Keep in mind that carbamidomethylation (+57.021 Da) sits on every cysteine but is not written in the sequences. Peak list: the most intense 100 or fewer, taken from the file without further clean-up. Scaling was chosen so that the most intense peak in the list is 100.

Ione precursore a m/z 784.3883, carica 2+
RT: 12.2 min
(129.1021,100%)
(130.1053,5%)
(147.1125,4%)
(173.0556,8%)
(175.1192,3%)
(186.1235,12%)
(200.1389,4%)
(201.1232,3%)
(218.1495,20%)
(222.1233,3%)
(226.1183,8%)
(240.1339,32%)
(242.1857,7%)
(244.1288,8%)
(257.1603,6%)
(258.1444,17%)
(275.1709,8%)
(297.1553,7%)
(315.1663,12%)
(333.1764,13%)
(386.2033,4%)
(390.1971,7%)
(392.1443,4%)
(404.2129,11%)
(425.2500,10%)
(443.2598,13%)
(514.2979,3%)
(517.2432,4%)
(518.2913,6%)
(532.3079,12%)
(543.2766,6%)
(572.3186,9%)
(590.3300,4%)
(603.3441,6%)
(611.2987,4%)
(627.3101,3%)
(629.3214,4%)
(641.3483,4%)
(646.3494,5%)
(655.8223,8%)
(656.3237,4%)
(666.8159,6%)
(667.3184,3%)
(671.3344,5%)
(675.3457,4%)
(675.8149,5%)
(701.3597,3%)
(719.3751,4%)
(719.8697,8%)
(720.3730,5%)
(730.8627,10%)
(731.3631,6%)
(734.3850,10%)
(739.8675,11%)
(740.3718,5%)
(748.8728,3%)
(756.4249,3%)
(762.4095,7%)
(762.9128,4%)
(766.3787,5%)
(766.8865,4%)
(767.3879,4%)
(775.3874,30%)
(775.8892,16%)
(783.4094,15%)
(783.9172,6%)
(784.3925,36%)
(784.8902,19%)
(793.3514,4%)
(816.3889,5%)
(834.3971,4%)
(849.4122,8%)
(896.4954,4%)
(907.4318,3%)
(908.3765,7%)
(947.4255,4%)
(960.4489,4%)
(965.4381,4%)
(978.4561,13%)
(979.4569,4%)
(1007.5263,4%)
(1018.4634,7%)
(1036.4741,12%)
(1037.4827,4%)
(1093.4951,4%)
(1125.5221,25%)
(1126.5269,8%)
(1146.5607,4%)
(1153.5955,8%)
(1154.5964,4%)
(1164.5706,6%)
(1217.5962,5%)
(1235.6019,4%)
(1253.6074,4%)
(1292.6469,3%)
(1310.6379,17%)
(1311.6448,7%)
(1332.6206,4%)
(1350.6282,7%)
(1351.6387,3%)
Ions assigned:
- 218.1495: y2 +KA
- 333.1764: y3 +D
- 404.2129: y4 +A
- 532.3079: y5 +K
- 603.3441: y6 +A
- 734.3850: y7 +M
- 849.4122: y8 +D
- 978.4561: y9 +E
- 1125.5221: y10 +F
- 1253.6074: y11 +K
- 627.3101: y11 2+
- 1310.6379: y12 +G
- 655.8223: y12 2+
- 719.8697: y13 2+ +K
- 258.1444: b2 +EK
- 315.1663: b3 +G
- 443.2598: b4 +K
- 590.3300: b5 +F
- 719.3751: b6 +E
- 834.3971: b7 +D
- 965.4381: b8 +M
- 1036.4741: b9 +A
- 1164.5706: b10 +K
- 1235.6019: b11 +A
- 1350.6282: b12 +D
- 675.8149: b12 2+
- 739.8675: b13 2+ +K
- 200.1389: y2-H2O
- 201.1232: y2-NH3
- 386.2033: y4-H2O
- 514.2979: y5-H2O
- 960.4489: y9-H2O
- 240.1339: b2-H2O
- 297.1553: b3-H2O
- 425.2500: b4-H2O
- 572.3186: b5-H2O
- 701.3597: b6-H2O
- 816.3889: b7-H2O
- 947.4255: b8-H2O
- 1018.4634: b9-H2O
- 1146.5607: b10-H2O
- 1217.5962: b11-H2O
- 1332.6206: b12-H2O
- 666.8159: b12-H2O 2+
- 730.8627: b13-H2O 2+
- 775.3874: precursor-H2O 2+
- 784.3925: precursor 2+
- 186.1235: internal KG
- 244.1288: internal DK
- 392.1443: internal FED
- 656.3237: y12 2+ isotope
- 667.3184: b12-H2O 2+ isotope
- 720.3730: y13 2+ isotope
- 731.3631: b13-H2O 2+ isotope
- 740.3718: b13 2+ isotope
- 775.8892: precursor-H2O 2+ isotope
- 784.8902: precursor 2+ isotope
- 979.4569: y9 isotope
- 1037.4827: b9 isotope
- 1126.5269: y10 isotope
- 1311.6448: y12 isotope
- 1351.6387: b12 isotope
ID: EKGKFEDMAKADKA
Reliability: 0.99
Alternatives: none
Formula: C67H110N18O23S
Backbone bonds with an ion: 13 of 13
Measured neutral mass: 1566.762 Da
Order not fixed by the main ion series: none

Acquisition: Sample organism: Homo sapiens. Recorded for this sample: clinical group: histologically normal; time: adult; material: natural killer cells; extract: basic reversed-phase peptide fractionation; method: basic reversed-phase fractionation, LTQ Orbitrap Elite; fraction: 15. Spectra were acquired by HCD fragmentation.